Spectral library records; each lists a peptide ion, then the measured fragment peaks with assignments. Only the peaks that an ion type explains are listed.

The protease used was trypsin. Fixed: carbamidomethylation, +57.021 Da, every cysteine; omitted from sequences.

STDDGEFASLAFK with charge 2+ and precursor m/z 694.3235
120.081,74 Imm-F
129.102,57 y1-H2O
130.086,16 y1-NH3
147.112,51 y1
161.092,70 a2
171.076,57 b2-H2O
189.087,77 b2
286.103,17 b3-H2O
294.181,66 y2
365.219,51 y3
565.333,42 y5
636.372,39 y6
783.441,100 y7
912.474,14 y8
969.496,54 y9
1084.529,41 y10
1199.558,66 y11
Confidence: 0.99